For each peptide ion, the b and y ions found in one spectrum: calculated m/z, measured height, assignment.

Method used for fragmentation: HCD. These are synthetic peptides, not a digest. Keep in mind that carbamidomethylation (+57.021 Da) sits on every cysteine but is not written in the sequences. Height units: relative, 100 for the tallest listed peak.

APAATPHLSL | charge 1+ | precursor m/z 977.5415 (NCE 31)
m_z:169.0972 | intensity:5 | id:b2
m_z:240.1343 | intensity:11 | id:b3
m_z:311.1714 | intensity:4 | id:b4
m_z:412.2191 | intensity:12 | id:b5
m_z:469.2769 | intensity:20 | id:y4
m_z:566.3297 | intensity:100 | id:y5
m_z:646.3307 | intensity:22 | id:b7
m_z:667.3774 | intensity:10 | id:y6
m_z:738.4145 | intensity:8 | id:y7
m_z:759.4148 | intensity:29 | id:b8
m_z:809.4516 | intensity:2 | id:y8
m_z:846.4468 | intensity:11 | id:b9
m_z:906.5043 | intensity:4 | id:y9

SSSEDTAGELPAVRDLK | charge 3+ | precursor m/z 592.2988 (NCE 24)
m_z:147.1128 | intensity:2 | id:y1
m_z:175.0713 | intensity:23 | id:b2
m_z:260.1969 | intensity:14 | id:y2
m_z:262.1034 | intensity:1 | id:b3
m_z:391.1460 | intensity:3 | id:b4
m_z:399.7452 | intensity:7 | id:y7 2+
m_z:456.2873 | intensity:4 | id:y8 2+
m_z:506.1729 | intensity:3 | id:b5
m_z:520.8086 | intensity:2 | id:y9 2+
m_z:549.3193 | intensity:23 | id:y10 2+
m_z:584.8379 | intensity:23 | id:y11 2+
m_z:607.2206 | intensity:2 | id:b6
m_z:635.3617 | intensity:25 | id:y12 2+
m_z:678.2577 | intensity:1 | id:b7
m_z:692.8752 | intensity:54 | id:y13 2+
m_z:757.3965 | intensity:28 | id:y14 2+
m_z:758.3497 | intensity:2 | id:b15 2+
m_z:798.4832 | intensity:11 | id:y7
m_z:800.9125 | intensity:100 | id:y15 2+
m_z:844.4285 | intensity:9 | id:y16 2+
m_z:864.3218 | intensity:2 | id:b9
m_z:911.5673 | intensity:1 | id:y8
m_z:1097.6313 | intensity:1 | id:y10

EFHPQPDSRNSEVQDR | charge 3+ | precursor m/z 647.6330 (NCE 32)
m_z:175.1190 | intensity:11 | id:y1
m_z:414.1772 | intensity:23 | id:b3
m_z:517.2729 | intensity:3 | id:y4
m_z:545.7654 | intensity:51 | id:y9 2+
m_z:639.2885 | intensity:3 | id:b5
m_z:648.2918 | intensity:15 | id:b11 2+
m_z:651.8053 | intensity:15 | id:y11 2+
m_z:715.8346 | intensity:4 | id:y12 2+
m_z:733.3475 | intensity:1 | id:y6
m_z:764.3610 | intensity:100 | id:y13 2+
m_z:832.8904 | intensity:4 | id:y14 2+
m_z:847.3904 | intensity:2 | id:y7
m_z:851.3682 | intensity:4 | id:b7

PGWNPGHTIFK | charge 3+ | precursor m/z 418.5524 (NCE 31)
m_z:147.1128 | intensity:100 | id:y1
m_z:155.0815 | intensity:44 | id:b2
m_z:204.1363 | intensity:4 | id:y3 2+
m_z:294.1812 | intensity:58 | id:y2
m_z:323.1896 | intensity:21 | id:y5 2+
m_z:341.1608 | intensity:24 | id:b3
m_z:351.7003 | intensity:7 | id:y6 2+
m_z:373.6721 | intensity:26 | id:b7 2+
m_z:400.2267 | intensity:51 | id:y7 2+
m_z:407.2653 | intensity:13 | id:y3
m_z:424.1959 | intensity:53 | id:b8 2+
m_z:455.2037 | intensity:95 | id:b4
m_z:457.2481 | intensity:11 | id:y8 2+
m_z:480.7379 | intensity:6 | id:b9 2+
m_z:508.3130 | intensity:41 | id:y4
m_z:578.7985 | intensity:10 | id:y10 2+
m_z:609.2780 | intensity:14 | id:b6
m_z:645.3719 | intensity:32 | id:y5
m_z:702.3933 | intensity:24 | id:y6
m_z:746.3369 | intensity:7 | id:b7
m_z:799.4461 | intensity:95 | id:y7
m_z:913.4890 | intensity:19 | id:y8

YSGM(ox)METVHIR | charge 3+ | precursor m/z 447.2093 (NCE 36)
m_z:175.1190 | intensity:62 | id:y1
m_z:213.1346 | intensity:18 | id:y3 2+
m_z:251.1026 | intensity:12 | id:b2
m_z:262.6688 | intensity:3 | id:y4 2+
m_z:288.2030 | intensity:40 | id:y2
m_z:377.7140 | intensity:6 | id:y6 2+
m_z:425.2619 | intensity:69 | id:y3
m_z:443.2342 | intensity:8 | id:y7 2+
m_z:455.1595 | intensity:4 | id:b4
m_z:524.3303 | intensity:41 | id:y4
m_z:625.3780 | intensity:100 | id:y5
m_z:754.4206 | intensity:78 | id:y6
m_z:885.4611 | intensity:77 | id:y7

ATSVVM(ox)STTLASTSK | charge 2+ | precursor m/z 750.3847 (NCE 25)
m_z:147.1128 | intensity:2 | id:y1
m_z:173.0921 | intensity:9 | id:b2
m_z:234.1448 | intensity:7 | id:y2
m_z:260.1241 | intensity:7 | id:b3
m_z:335.1925 | intensity:9 | id:y3
m_z:359.1925 | intensity:26 | id:b4
m_z:422.2245 | intensity:25 | id:y4
m_z:458.2609 | intensity:15 | id:b5
m_z:493.2617 | intensity:19 | id:y5
m_z:521.7579 | intensity:7 | id:y10 2+
m_z:571.2921 | intensity:38 | id:y11 2+
m_z:605.2963 | intensity:8 | id:b6
m_z:606.3457 | intensity:11 | id:y6
m_z:620.8263 | intensity:9 | id:y12 2+
m_z:664.3423 | intensity:24 | id:y13 2+
m_z:692.3284 | intensity:3 | id:b7
m_z:707.3934 | intensity:17 | id:y7
m_z:714.8661 | intensity:6 | id:y14 2+
m_z:808.4411 | intensity:21 | id:y8
m_z:895.4731 | intensity:64 | id:y9
m_z:1007.5078 | intensity:2 | id:b10
m_z:1042.5085 | intensity:100 | id:y10
m_z:1141.5769 | intensity:89 | id:y11
m_z:1240.6454 | intensity:10 | id:y12
m_z:1327.6774 | intensity:12 | id:y13

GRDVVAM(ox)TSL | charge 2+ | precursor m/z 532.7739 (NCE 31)
m_z:132.1019 | intensity:31 | id:y1
m_z:219.1339 | intensity:76 | id:y2
m_z:299.6690 | intensity:7 | id:b6 2+
m_z:320.1816 | intensity:25 | id:y3
m_z:373.1867 | intensity:53 | id:b7 2+
m_z:423.7105 | intensity:14 | id:b8 2+
m_z:428.2252 | intensity:16 | id:b4
m_z:527.2936 | intensity:83 | id:b5
m_z:598.3307 | intensity:100 | id:b6
m_z:745.3661 | intensity:95 | id:b7
m_z:846.4138 | intensity:47 | id:b8
m_z:933.4459 | intensity:21 | id:b9

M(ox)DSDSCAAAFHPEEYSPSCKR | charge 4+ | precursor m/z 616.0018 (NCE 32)
m_z:175.1190 | intensity:18 | id:y1
m_z:263.0696 | intensity:43 | id:b2
m_z:303.2139 | intensity:3 | id:y2
m_z:324.1683 | intensity:51 | id:y5 2+
m_z:350.1017 | intensity:10 | id:b3
m_z:367.6843 | intensity:13 | id:y6 2+
m_z:418.1924 | intensity:4 | id:y10 3+
m_z:449.2160 | intensity:6 | id:y7 2+
m_z:463.2446 | intensity:10 | id:y3
m_z:463.8787 | intensity:7 | id:y11 3+
m_z:465.1286 | intensity:11 | id:b4
m_z:512.9015 | intensity:5 | id:y12 3+
m_z:536.5806 | intensity:9 | id:y13 3+
m_z:550.2766 | intensity:30 | id:y4
m_z:552.1606 | intensity:4 | id:b5
m_z:560.2596 | intensity:15 | id:y14 3+
m_z:578.2586 | intensity:8 | id:y9 2+
m_z:583.9386 | intensity:13 | id:y15 3+
m_z:626.7850 | intensity:67 | id:y10 2+
m_z:637.2822 | intensity:7 | id:y16 3+
m_z:647.3293 | intensity:100 | id:y5
m_z:666.2928 | intensity:5 | id:y17 3+
m_z:695.3145 | intensity:34 | id:y11 2+
m_z:704.6352 | intensity:5 | id:y18 3+
m_z:712.1913 | intensity:3 | id:b6
m_z:734.3614 | intensity:26 | id:y6
m_z:768.8486 | intensity:21 | id:y12 2+
m_z:782.7876 | intensity:7 | id:b14 2+
m_z:804.3672 | intensity:45 | id:y13 2+
m_z:839.8857 | intensity:70 | id:y14 2+
m_z:875.4043 | intensity:67 | id:y15 2+
m_z:897.4247 | intensity:12 | id:y7
m_z:955.4196 | intensity:17 | id:y16 2+
m_z:998.9357 | intensity:9 | id:y17 2+
m_z:1026.4673 | intensity:8 | id:y8
m_z:1056.4491 | intensity:6 | id:y18 2+
m_z:1155.5099 | intensity:5 | id:y9
m_z:1252.5626 | intensity:49 | id:y10

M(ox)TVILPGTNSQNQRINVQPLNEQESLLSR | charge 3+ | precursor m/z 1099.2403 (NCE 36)
m_z:175.1190 | intensity:18 | id:y1
m_z:249.0903 | intensity:100 | id:b2
m_z:262.1510 | intensity:6 | id:y2
m_z:348.1588 | intensity:87 | id:b3
m_z:375.2350 | intensity:4 | id:y3
m_z:461.2428 | intensity:23 | id:b4
m_z:488.3191 | intensity:4 | id:y4
m_z:575.3511 | intensity:20 | id:y5
m_z:643.3409 | intensity:1 | id:y11 2+
m_z:704.3937 | intensity:4 | id:y6
m_z:832.4523 | intensity:12 | id:y7
m_z:943.4918 | intensity:2 | id:b9
m_z:948.5185 | intensity:2 | id:y16 2+
m_z:961.4949 | intensity:6 | id:y8
m_z:1012.5478 | intensity:2 | id:y17 2+
m_z:1069.5692 | intensity:4 | id:y18 2+
m_z:1075.5378 | intensity:7 | id:y9
m_z:1177.1146 | intensity:2 | id:y20 2+
m_z:1188.6219 | intensity:3 | id:y10
m_z:1234.1360 | intensity:2 | id:y21 2+
m_z:1284.6599 | intensity:2 | id:y22 2+
m_z:1285.6747 | intensity:27 | id:y11
m_z:1296.6636 | intensity:1 | id:b23 2+
m_z:1313.1707 | intensity:4 | id:y23 2+
m_z:1361.6970 | intensity:68 | id:y24 2+
m_z:1413.7333 | intensity:4 | id:y12
m_z:1418.2390 | intensity:16 | id:y25 2+
m_z:1474.7810 | intensity:8 | id:y26 2+
m_z:1512.8016 | intensity:3 | id:y13
m_z:1524.3153 | intensity:3 | id:y27 2+
m_z:1626.8446 | intensity:4 | id:y14
m_z:1739.9286 | intensity:3 | id:y15

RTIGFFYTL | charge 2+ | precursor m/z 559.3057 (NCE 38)
m_z:132.1019 | intensity:26 | id:y1
m_z:233.1496 | intensity:43 | id:y2
m_z:258.1561 | intensity:2 | id:b2
m_z:371.2401 | intensity:3 | id:b3
m_z:428.2616 | intensity:13 | id:b4
m_z:575.3300 | intensity:69 | id:b5
m_z:722.3984 | intensity:100 | id:b6
m_z:885.4617 | intensity:35 | id:b7
m_z:986.5094 | intensity:4 | id:b8

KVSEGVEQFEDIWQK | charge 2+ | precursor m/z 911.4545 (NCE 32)
m_z:147.1128 | intensity:28 | id:y1
m_z:228.1707 | intensity:19 | id:b2
m_z:275.1714 | intensity:51 | id:y2
m_z:315.2027 | intensity:10 | id:b3
m_z:429.2218 | intensity:1 | id:b8 2+
m_z:444.2453 | intensity:22 | id:b4
m_z:461.2507 | intensity:100 | id:y3
m_z:501.2667 | intensity:7 | id:b5
m_z:502.7560 | intensity:1 | id:b9 2+
m_z:567.2773 | intensity:3 | id:b10 2+
m_z:574.3348 | intensity:52 | id:y4
m_z:600.3351 | intensity:33 | id:b6
m_z:624.7908 | intensity:12 | id:b11 2+
m_z:689.3617 | intensity:30 | id:y5
m_z:729.3777 | intensity:22 | id:b7
m_z:774.3724 | intensity:7 | id:b13 2+
m_z:797.8728 | intensity:3 | id:y13 2+
m_z:818.4043 | intensity:23 | id:y6
m_z:838.4017 | intensity:4 | id:b14 2+
m_z:847.4070 | intensity:1 | id:y14 2+
m_z:857.4363 | intensity:20 | id:b8
m_z:965.4727 | intensity:30 | id:y7
m_z:1004.5048 | intensity:13 | id:b9
m_z:1093.5312 | intensity:19 | id:y8
m_z:1133.5474 | intensity:14 | id:b10
m_z:1222.5739 | intensity:45 | id:y9
m_z:1248.5742 | intensity:70 | id:b11
m_z:1321.6423 | intensity:10 | id:y10
m_z:1361.6583 | intensity:59 | id:b12
m_z:1378.6637 | intensity:35 | id:y11
m_z:1507.7063 | intensity:10 | id:y12
m_z:1547.7377 | intensity:25 | id:b13
m_z:1594.7384 | intensity:48 | id:y13
m_z:1693.8068 | intensity:12 | id:y14

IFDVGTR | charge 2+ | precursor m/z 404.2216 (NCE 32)
m_z:175.1190 | intensity:21 | id:y1
m_z:261.1598 | intensity:8 | id:b2
m_z:276.1666 | intensity:2 | id:y2
m_z:333.1881 | intensity:21 | id:y3
m_z:376.1867 | intensity:6 | id:b3
m_z:432.2565 | intensity:93 | id:y4
m_z:547.2834 | intensity:100 | id:y5
m_z:694.3519 | intensity:64 | id:y6

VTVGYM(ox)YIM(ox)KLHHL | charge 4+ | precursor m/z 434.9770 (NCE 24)
m_z:132.1019 | intensity:41 | id:y1
m_z:136.0781 | intensity:27 | id:y3 3+
m_z:201.1234 | intensity:52 | id:b2
m_z:269.1608 | intensity:16 | id:y2
m_z:357.2133 | intensity:9 | id:b4
m_z:357.5320 | intensity:6 | id:y8 3+
m_z:397.7207 | intensity:11 | id:y6 2+
m_z:406.2197 | intensity:8 | id:y3
m_z:454.2628 | intensity:16 | id:y7 2+
m_z:460.8983 | intensity:3 | id:y10 3+
m_z:479.9054 | intensity:10 | id:y11 3+
m_z:512.9282 | intensity:33 | id:y12 3+
m_z:519.3038 | intensity:5 | id:y4
m_z:520.2766 | intensity:20 | id:b5
m_z:535.7944 | intensity:57 | id:y8 2+
m_z:546.6108 | intensity:3 | id:y13 3+
m_z:609.3121 | intensity:23 | id:y9 2+
m_z:609.7985 | intensity:12 | id:b10 2+
m_z:647.3987 | intensity:5 | id:y5
m_z:690.8438 | intensity:13 | id:y10 2+
m_z:719.3545 | intensity:100 | id:y11 2+
m_z:794.4341 | intensity:6 | id:y6